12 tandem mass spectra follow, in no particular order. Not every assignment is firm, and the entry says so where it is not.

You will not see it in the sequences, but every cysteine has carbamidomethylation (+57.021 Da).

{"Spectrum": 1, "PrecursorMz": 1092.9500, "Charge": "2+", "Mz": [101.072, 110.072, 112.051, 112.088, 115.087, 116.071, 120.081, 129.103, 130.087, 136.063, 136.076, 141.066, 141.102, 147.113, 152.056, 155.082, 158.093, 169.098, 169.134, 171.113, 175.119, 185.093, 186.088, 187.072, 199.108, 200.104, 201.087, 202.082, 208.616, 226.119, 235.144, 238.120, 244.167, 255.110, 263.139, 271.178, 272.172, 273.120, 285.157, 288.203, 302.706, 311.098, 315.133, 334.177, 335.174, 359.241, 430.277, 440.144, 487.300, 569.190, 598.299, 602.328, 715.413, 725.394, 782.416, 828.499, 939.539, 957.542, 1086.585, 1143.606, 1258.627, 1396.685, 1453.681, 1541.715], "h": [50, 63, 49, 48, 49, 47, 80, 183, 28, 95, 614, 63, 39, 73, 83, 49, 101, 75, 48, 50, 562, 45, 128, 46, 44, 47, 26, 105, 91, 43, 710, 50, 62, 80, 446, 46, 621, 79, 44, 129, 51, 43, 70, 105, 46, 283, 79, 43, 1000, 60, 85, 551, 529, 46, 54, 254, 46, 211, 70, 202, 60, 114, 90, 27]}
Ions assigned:
- 487.300: y5
- 235.144: a2
- 136.076: imm(Y)
- 175.119: y1
- 602.328: y6
- 715.413: y7
- 263.139: b2
- 359.241: y3
- 828.499: y8
- 957.542: y9
- 1143.606: y11
- 288.203: y2
- 186.088: int. AN
- 334.177: b3
- 158.093: y1-NH3
- 430.277: y4
- 1086.585: y10
- 315.133: int. DGAA
- 1258.627: y12
- 171.113: int. VA
- 112.088: imm(R-NH3)
- 200.104: int. GAA
- 939.539: y9-H2O
- 187.072: int. GE
- 271.178: y2-NH3
- 285.157: int. VAN
Candidate: YVANS(+79.97)GSS(+79.97)DGEEIIDGAALR with an M+1 precursor
Posterior probability: 50%
Other candidates: YVANS(+79.97)GS(+79.97)SDGEEIIDGAALR with an M+1 precursor [25%]; YVANSGS(+79.97)S(+79.97)DGEEIIDGAALR with an M+1 precursor [20%]

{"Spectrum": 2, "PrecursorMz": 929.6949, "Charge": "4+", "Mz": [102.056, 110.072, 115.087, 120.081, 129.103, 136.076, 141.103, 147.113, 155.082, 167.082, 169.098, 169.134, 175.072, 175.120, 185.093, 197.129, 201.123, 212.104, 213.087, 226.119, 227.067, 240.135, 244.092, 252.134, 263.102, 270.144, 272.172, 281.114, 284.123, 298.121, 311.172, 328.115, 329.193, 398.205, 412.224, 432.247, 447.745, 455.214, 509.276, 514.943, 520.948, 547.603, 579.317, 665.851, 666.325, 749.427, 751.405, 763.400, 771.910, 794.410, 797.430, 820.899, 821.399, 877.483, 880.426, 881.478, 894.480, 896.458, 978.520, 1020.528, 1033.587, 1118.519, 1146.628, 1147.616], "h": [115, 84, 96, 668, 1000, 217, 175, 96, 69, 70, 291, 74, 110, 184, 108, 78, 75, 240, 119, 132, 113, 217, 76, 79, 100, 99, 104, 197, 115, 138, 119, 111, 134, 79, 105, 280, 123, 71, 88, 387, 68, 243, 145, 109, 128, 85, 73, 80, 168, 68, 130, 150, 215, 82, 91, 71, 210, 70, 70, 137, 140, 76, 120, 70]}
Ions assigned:
- 129.103: y1-H2O
- 120.081: imm(F)
- 432.247: y4
- 136.076: imm(Y)
- 240.135: int. APA
- 579.317: y5
- 1033.587: b10-H3PO4
- 1146.628: y12
- 412.224: b4
- 270.144: int. PAT
- 147.113: y1
- 509.276: b5
- 749.427: y7
- 877.483: y9
- 398.205: int. PATGA
- 252.134: int. PAT-H2O
- 896.458: y18-NH3 2+
- 978.520: y10
Candidate: SRPAPITIS(+79.97)QPPT(+79.97)PQSSLYPMSAPATGAAVFPSTK with an M+2 precursor
Posterior probability: 25%
Other candidates: SRPAPITIS(+79.97)QPPTPQSS(+79.97)LYPMSAPATGAAVFPSTK with an M+2 precursor [5%]; SRPAPITIS(+79.97)QPPTPQS(+79.97)SLYPMSAPATGAAVFPSTK with an M+2 precursor [5%]; SRPAPIT(+79.97)ISQPPT(+79.97)PQSSLYPMSAPATGAAVFPSTK with an M+2 precursor [5%]

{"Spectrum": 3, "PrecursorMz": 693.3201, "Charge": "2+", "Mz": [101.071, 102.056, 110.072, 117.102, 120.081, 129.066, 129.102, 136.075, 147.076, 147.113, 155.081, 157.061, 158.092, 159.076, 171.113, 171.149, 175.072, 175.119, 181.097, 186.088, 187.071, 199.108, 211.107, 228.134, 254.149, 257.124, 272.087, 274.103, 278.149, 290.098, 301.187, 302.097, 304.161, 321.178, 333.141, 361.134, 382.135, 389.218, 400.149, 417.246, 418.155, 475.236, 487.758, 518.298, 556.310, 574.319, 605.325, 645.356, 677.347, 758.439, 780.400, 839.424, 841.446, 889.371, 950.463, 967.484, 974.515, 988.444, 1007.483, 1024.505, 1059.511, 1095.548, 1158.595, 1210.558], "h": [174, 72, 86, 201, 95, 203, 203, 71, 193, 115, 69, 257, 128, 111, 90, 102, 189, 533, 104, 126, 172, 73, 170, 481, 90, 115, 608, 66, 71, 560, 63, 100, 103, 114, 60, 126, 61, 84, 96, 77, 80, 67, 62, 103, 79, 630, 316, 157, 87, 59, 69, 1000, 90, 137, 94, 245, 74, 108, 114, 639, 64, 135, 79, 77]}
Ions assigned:
- 839.424: y7
- 1024.505: y9
- 272.087: b3-H2O
- 290.098: b3
- 175.119: y1
- 605.325: y5
- 157.061: b2-H2O
- 967.484: y8
- 129.066: int. AG
- 147.076: a2
- 175.072: b2
- 101.071: imm(Q)
- 187.071: int. DA
- 1095.548: y10
- 158.092: y1-NH3
- 186.088: int. GQ
- 361.134: b4
- 257.124: int. AGQ
- 1007.483: y9-NH3
- 159.076: int. DA-CO
- 518.298: y4
- 304.161: y2
- 400.149: b5-H2O
- 120.081: imm(F)
- 950.463: y8-NH3
- 418.155: b5
- 1210.558: y11
- 417.246: y3
- 102.056: imm(E)
- 475.236: y8-H2O 2+
- 274.103: int. SDA
- 333.141: a4
Candidate: SSDAGQFSSTLER with an M+1 precursor
Posterior probability: 99%
Theoretical neutral mass: 1383.6266 Da
Bonds covered: 10 of 12
Stretches of unproven order: F7-S8

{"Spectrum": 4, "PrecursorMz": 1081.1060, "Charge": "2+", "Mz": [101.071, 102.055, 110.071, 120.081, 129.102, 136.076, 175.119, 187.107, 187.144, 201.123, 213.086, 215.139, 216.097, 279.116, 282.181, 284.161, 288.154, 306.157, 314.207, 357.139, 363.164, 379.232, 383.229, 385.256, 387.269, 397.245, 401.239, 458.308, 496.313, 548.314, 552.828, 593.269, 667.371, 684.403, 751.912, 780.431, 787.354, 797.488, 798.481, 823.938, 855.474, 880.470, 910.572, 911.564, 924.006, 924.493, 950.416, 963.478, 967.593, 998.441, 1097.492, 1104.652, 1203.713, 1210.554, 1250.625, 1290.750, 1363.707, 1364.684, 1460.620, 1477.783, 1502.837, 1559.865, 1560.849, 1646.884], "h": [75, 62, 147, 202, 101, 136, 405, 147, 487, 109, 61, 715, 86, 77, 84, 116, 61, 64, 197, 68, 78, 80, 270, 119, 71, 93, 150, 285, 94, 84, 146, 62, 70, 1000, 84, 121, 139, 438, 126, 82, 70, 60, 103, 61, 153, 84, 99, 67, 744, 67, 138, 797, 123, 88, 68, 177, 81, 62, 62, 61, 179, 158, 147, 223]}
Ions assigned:
- 684.403: y6
- 1104.652: y10
- 967.593: y9
- 215.139: b2
- 187.144: a2
- 797.488: y7
- 175.119: y1
- 458.308: y4
- 383.229: b4-H2O
- 1646.884: y16
- 314.207: b3
- 1502.837: y14
- 1290.750: y12
- 1559.865: y15
- 924.006: y18 2+
- 401.239: b4
- 187.107: int. VS
- 110.071: imm(H)
- 552.828: y10 2+
- 1203.713: y11
- 780.431: y15 2+
- 201.123: int. SL
- 910.572: y8
- 496.313: b5-H2O
- 751.912: y14 2+
- 823.938: y16 2+
- 1363.707: b14
- 387.269: y3
- 667.371: y6-NH3
- 357.139: int. SGPD
- 1250.625: b13
- 102.055: imm(E)
- 593.269: int. PDSVHG
- 288.154: int. SLS
- 213.086: int. PD
Candidate: TLVSLSGPDSVHGIIPEALVR with an M+1 precursor
Posterior probability: 99%
Theoretical neutral mass: 2159.1950 Da
Bonds covered: 16 of 20
Stretches of unproven order: T1-L2, P8-D9, P16-E17, L19-V20

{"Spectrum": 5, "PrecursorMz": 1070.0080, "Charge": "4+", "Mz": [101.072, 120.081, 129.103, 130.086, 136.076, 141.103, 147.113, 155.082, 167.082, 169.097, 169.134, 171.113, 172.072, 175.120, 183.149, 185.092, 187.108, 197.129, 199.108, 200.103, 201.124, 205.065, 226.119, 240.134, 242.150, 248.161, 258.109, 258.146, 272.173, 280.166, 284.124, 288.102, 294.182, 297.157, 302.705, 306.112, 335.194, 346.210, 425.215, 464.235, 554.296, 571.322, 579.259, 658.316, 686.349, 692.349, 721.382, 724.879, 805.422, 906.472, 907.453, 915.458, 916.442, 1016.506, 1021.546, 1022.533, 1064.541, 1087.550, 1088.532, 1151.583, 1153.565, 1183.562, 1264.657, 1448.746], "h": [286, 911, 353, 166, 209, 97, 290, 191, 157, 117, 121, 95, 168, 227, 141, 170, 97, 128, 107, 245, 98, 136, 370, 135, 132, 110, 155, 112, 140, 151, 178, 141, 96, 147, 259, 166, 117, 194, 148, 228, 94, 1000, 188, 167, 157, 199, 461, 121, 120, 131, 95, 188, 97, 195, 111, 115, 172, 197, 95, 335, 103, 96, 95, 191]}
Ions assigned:
- 129.103: y1-H2O
- 1151.583: y11
- 147.113: y1
- 101.072: imm(Q)
- 464.235: y4
- 136.076: imm(Y)
- 692.349: y6
- 1448.746: y14
- 915.458: y18-H3PO4 2+
- 579.259: y5
- 1064.541: y10
- 130.086: y1-NH3
- 306.112: int. GM(+15.99)T
- 288.102: int. GM(+15.99)T-H2O
- 240.134: int. ISG-H2O
- 906.472: y8
- 724.879: y14 2+
- 805.422: y7
- 335.194: y3
- 258.146: int. ISG
- 248.161: y2
- 1264.657: y12
Candidate: IEGGDIEQVKGM(+15.99)TYTIDALLGQNS(+79.97)PTPSISGTTLLDESTK with an M+1 precursor
Posterior probability: 25%
Other candidates: IEGGDIEQ(+0.98)VKGM(+15.99)TYTIDALLGQNS(+79.97)PTPSISGTTLLDESTK [25%]; IEGGDIEQVKGM(+15.99)TYTIDALLGQ(+0.98)NS(+79.97)PTPSISGTTLLDESTK [15%]; IEGGDIEQVKGM(+15.99)TYTIDALLGQN(+0.98)S(+79.97)PTPSISGTTLLDESTK [15%]

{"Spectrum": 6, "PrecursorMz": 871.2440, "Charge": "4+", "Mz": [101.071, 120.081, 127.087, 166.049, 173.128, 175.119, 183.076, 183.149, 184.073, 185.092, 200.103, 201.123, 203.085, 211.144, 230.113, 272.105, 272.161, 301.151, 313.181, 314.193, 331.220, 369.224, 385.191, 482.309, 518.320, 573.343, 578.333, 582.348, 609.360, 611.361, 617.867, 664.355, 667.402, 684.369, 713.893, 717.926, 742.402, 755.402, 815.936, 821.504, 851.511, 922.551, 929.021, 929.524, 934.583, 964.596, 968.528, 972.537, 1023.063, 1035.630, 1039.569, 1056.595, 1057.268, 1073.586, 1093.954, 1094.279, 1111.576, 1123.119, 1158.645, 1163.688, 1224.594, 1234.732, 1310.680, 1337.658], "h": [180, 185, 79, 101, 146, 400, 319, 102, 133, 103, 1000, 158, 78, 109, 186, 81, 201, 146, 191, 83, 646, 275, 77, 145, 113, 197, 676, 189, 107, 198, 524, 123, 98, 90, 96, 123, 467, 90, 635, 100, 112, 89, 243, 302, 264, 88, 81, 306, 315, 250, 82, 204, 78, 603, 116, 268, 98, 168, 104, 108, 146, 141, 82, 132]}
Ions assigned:
- 200.103: b2
- 578.333: y10 2+
- 331.220: y2
- 815.936: y15 2+
- 1073.586: y20 2+
- 617.867: b12 2+
- 742.402: y14 2+
- 175.119: y1
- 183.076: b2-NH3
- 1023.063: y19 2+
- 972.537: y18 2+
- 929.524: y17 2+ isotope
- 1094.279: y31 3+ isotope
- 934.583: b9
- 1035.630: b10
- 929.021: y17 2+
- 1056.595: y9
- 272.161: int. AVT
- 611.361: b6
- 573.343: b11-H2O 2+
- 582.348: b11 2+
- 230.113: int. TQ
- 120.081: imm(F)
- 101.071: imm(Q)
- 1123.119: y21 2+
- 201.123: int. VT
- 301.151: int. TQA
- 173.128: int. VT-CO
- 1234.732: b12
- 664.355: y12 2+
- 717.926: b14 2+
- 1093.954: y31 3+
- 518.320: b10 2+
- 211.144: int. PL
- 1163.688: b11
- 609.360: b12-NH3 2+
- 1158.645: y22 2+
- 183.149: int. PL-CO
- 821.504: b8
- 667.402: b13 2+
- 713.893: y13 2+
- 314.193: y2-NH3
- 1310.680: y12-NH3
- 1039.569: y9-NH3
- 968.528: y8-NH3
Candidate: AQLAARPLLTQAVTTSILFGVGDVAAQQLVDRR with an M+3 precursor
Posterior probability: 99%
Theoretical neutral mass: 3477.9420 Da
Bonds covered: 19 of 32
Stretches of unproven order: A1-Q2, L3-R6, P7-L8, G22-D23, A25-D31

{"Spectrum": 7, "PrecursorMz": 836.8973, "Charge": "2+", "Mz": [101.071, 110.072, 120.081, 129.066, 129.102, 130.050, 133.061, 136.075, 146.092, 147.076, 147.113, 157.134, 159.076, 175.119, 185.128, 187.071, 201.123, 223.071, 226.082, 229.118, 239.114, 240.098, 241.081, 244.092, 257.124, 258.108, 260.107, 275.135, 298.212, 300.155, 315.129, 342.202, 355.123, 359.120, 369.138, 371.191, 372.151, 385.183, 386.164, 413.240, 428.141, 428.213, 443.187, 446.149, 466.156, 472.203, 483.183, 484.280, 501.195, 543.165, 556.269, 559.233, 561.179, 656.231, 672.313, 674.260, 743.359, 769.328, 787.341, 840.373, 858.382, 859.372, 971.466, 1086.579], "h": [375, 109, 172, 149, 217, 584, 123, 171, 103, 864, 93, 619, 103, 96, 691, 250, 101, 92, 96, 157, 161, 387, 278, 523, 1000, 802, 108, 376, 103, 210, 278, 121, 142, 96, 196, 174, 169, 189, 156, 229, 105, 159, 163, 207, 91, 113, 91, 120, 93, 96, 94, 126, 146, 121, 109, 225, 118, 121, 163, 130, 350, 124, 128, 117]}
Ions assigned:
- 257.124: y2-H2O
- 147.076: y1
- 258.108: y2-NH3
- 185.128: b2
- 157.134: a2
- 130.050: y1-NH3
- 244.092: int. DAG
- 275.135: y2
- 101.071: imm(Q)
- 858.382: b9
- 315.129: int. ADQ
- 413.240: b4
- 300.155: int. LDA
- 385.183: y3-H2O
- 372.151: int. DQQ
- 443.187: int. ADQQ
- 428.213: int. LADQ
- 386.164: y3-NH3
- 129.066: y1-H2O
- 840.373: b9-H2O
- 971.466: b10
- 342.202: int. ILD
- 484.280: b5
- 743.359: b8
- 298.212: b3
- 359.120: int. DAGD
- 501.195: y4-NH3
Candidate: AILDAGDSDILADQQQ
Posterior probability: 99%
Theoretical neutral mass: 1671.7952 Da
Bonds covered: 9 of 15
Stretches of unproven order: A1-I2, G6-S8, L11-Q14

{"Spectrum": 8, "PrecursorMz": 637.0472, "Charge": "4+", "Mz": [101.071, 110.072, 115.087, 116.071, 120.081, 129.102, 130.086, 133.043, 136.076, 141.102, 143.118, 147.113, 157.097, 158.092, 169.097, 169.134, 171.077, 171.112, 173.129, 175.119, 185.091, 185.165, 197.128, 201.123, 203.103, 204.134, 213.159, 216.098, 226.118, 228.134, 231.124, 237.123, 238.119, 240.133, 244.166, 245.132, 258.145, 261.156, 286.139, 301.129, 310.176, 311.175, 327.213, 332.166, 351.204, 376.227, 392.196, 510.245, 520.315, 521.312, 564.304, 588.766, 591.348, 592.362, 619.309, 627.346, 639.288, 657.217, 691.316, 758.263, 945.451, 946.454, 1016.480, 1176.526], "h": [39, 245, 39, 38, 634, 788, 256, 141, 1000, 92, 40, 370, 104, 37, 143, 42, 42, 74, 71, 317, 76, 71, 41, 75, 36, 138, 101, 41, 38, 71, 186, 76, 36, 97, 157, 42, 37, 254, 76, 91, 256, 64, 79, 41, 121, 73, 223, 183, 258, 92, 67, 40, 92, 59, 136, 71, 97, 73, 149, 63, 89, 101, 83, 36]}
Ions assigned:
- 136.076: imm(Y)
- 129.102: y1-H2O
- 120.081: imm(F)
- 147.113: y1
- 520.315: y4
- 130.086: y1-NH3
- 310.176: y2
- 110.072: imm(H)
- 510.245: b4-H2O
- 691.316: b5
- 169.097: int. AP
- 133.043: imm(C(cam))
- 157.097: int. GV
- 946.454: b8
- 639.288: y11 2+
- 141.102: int. AP-CO
- 591.348: y5
- 301.129: int. HY
- 945.451: y8
- 1016.480: y9
- 185.091: int. PS
- 228.134: int. AGV
- 216.098: int. SAG
- 588.766: y10 2+
- 1176.526: y10
Candidate: FDKHYPSAGVYTCAGCHAPLYK with an M+3 precursor
Posterior probability: 90%
Theoretical neutral mass: 2541.1569 Da
Bonds covered: 10 of 21
Stretches of unproven order: F1-Y5, P6-A8, G9-Y11, G15-H17, P19-L20

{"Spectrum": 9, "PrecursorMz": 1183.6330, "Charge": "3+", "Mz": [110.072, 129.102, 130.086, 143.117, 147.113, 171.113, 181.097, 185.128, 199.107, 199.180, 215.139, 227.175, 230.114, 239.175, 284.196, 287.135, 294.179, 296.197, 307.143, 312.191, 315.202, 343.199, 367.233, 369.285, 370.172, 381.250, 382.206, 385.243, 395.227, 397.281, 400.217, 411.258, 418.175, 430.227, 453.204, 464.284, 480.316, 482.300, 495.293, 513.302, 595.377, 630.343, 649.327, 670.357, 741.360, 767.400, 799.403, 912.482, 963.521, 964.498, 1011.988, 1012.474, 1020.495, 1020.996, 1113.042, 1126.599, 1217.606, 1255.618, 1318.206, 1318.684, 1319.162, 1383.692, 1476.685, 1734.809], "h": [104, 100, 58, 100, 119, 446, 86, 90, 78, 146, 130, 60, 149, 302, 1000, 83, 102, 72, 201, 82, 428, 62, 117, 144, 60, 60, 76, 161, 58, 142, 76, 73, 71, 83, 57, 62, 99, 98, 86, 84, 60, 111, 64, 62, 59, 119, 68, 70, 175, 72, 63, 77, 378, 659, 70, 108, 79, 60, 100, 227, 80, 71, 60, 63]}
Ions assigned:
- 284.196: b3
- 1020.996: y18 2+
- 171.113: b2
- 315.202: y3
- 963.521: y9
- 385.243: int. TIVA
- 230.114: int. TQ
- 199.180: int. II-CO
- 369.285: a4
- 397.281: b4
- 215.139: int. IT
- 767.400: y7
- 147.113: y1
- 630.343: y6
- 1126.599: y10
- 110.072: imm(H)
- 294.179: int. PTI-H2O
- 143.117: a2
- 129.102: y1-H2O
- 1318.206: y24 2+
- 480.316: b5-H2O
- 185.128: int. AI
- 181.097: int. PT-H2O
- 430.227: y4
- 287.135: int. TQG
- 312.191: int. PTI
- 199.107: int. PT
- 1012.474: y18-NH3 2+
- 400.217: int. ITQG
- 411.258: int. PTIV
- 1113.042: y20 2+
- 649.327: int. PVHSID
- 1011.988: y18-H2O 2+
- 343.199: int. ITQ
- 595.377: int. PTIVAI
- 1255.618: y11
- 227.175: int. II
- 130.086: y1-NH3
Candidate: VAIITQGTEPTIVAIQGEDEVKEYPVHSIDPAK with an M+1 precursor
Posterior probability: 85%
Theoretical neutral mass: 3546.8457 Da
Bonds covered: 14 of 32
Stretches of unproven order: V1-A2, T5-E9, P10-V13, A14-I15, Q16-K22, P25-V26, S28-I29, P31-A32

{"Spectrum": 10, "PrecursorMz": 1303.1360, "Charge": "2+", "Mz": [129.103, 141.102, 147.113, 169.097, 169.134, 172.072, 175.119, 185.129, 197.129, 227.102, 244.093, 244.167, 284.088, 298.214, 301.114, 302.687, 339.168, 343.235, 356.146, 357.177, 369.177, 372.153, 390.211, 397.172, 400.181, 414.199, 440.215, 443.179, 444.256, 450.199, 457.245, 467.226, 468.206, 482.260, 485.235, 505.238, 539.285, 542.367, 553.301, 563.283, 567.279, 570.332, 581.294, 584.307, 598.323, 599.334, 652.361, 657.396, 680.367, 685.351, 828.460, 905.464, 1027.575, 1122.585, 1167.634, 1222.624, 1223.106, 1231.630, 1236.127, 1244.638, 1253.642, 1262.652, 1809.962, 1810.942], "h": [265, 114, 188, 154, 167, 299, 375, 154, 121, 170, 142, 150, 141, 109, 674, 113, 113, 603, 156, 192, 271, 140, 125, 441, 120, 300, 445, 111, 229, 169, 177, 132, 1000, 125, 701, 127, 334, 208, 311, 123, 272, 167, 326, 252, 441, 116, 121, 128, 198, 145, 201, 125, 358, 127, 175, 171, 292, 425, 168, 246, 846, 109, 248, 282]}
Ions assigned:
- 468.206: b5-NH3
- 1253.642: parent-H3PO4 2+
- 485.235: b5
- 301.114: b3
- 343.235: y3
- 397.172: b4-NH3
- 598.323: b6
- 1027.575: y10
- 581.294: b6-NH3
- 414.199: b4
- 172.072: b2
- 129.103: y1-H2O
- 542.367: y5
- 680.367: b7-NH3
- 357.177: int. NEL
- 147.113: y1
- 457.245: a5
- 1167.634: y12-H3PO4
- 227.102: int. PE
- 169.134: int. VP-CO
- 356.146: int. PEE
- 185.129: int. LA
- 244.093: int. NE
- 284.088: b3-NH3
- 467.226: b5-H2O
- 657.396: y6
- 905.464: b9-H2O
- 197.129: int. VP
- 339.168: int. NEL-H2O
- 443.179: int. PEES
- 298.214: int. LAI
Candidate: GNELAIVPEESSIAS(+79.97)PSSVDAKPVK with an M+1 precursor
Posterior probability: 85%
Theoretical neutral mass: 2603.2731 Da
Bonds covered: 10 of 24
Stretches of unproven order: G1-N2, V7-S15, P16-V19, A21-K22, P23-V24

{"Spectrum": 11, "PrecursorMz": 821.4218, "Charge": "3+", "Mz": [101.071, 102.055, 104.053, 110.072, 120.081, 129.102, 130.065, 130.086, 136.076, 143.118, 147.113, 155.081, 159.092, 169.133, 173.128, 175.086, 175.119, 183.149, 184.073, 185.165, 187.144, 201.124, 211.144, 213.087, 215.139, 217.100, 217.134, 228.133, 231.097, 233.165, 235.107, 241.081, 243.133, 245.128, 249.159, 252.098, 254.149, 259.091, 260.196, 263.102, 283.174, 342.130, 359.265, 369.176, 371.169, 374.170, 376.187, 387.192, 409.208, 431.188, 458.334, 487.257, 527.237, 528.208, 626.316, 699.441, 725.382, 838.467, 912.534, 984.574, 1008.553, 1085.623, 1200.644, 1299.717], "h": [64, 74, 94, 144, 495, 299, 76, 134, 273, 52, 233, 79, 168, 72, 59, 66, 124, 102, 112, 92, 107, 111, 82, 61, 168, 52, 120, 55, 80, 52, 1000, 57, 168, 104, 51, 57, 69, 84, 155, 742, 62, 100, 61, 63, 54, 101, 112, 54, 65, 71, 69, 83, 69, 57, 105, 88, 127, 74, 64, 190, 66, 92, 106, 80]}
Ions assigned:
- 235.107: a2
- 263.102: b2
- 120.081: imm(F)
- 129.102: y1-H2O
- 147.113: y1
- 984.574: y9
- 215.139: int. LE-CO
- 243.133: int. LE
- 260.196: y2
- 130.086: y1-NH3
- 217.134: int. PF-CO
- 376.187: b3
- 1200.644: y11
- 626.316: int. PGKEDV
- 245.128: int. PF
- 374.170: int. PFE
- 1085.623: y10
- 487.257: int. PFEL
- 1299.717: y12
- 155.081: int. GP
- 102.055: imm(E)
- 458.334: y4
- 283.174: int. PGK
- 359.265: y3
Candidate: DFLENGPFELVDTPGKEDVVLK with an M+1 precursor
Posterior probability: 65%
Other candidates: DFLEN(+0.98)GPFELVDTPGKEDVVLK [25%]

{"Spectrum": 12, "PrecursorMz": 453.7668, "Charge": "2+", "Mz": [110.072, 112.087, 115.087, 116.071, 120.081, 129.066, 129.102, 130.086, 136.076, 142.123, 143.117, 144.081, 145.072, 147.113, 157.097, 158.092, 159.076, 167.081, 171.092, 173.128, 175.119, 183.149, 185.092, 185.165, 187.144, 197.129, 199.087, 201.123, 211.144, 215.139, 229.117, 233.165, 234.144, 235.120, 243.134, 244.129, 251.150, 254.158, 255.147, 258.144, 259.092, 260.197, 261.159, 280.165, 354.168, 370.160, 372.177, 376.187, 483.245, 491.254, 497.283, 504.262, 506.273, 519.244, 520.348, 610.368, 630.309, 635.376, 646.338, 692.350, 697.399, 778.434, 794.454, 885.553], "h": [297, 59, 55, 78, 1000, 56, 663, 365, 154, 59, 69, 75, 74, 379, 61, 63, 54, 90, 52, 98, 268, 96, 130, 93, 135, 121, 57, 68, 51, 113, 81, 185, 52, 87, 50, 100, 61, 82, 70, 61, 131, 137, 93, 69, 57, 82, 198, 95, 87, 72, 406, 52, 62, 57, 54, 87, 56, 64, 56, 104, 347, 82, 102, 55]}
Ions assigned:
- 120.081: imm(F)
- 129.102: y1-H2O
- 147.113: y1
- 130.086: y1-NH3
- 372.177: int. E(+14.02)DL
- 260.197: y2
- 376.187: int. DLF
- 483.245: b4-NH3
- 778.434: y6
- 370.160: b3-NH3
- 635.376: y5
- 519.244: int. E(+14.02)DLF
- 354.168: int. E(+14.02)DL-H2O
- 630.309: b5-NH3
- 520.348: y4
Candidate: KE(+14.02)DLFIK
Posterior probability: 70%
Other candidates: KED(+14.02)LFIK [15%]

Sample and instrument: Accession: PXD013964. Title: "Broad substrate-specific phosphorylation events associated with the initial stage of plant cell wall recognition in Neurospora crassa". The analysed material came from Neurospora crassa. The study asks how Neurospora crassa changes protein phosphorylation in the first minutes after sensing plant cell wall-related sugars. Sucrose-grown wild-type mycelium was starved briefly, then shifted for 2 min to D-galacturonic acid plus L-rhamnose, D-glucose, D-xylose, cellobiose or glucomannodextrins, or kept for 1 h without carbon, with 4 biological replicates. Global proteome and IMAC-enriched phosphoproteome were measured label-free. Protein digestion was performed with trypsin. MS/MS acquired on Q Exactive.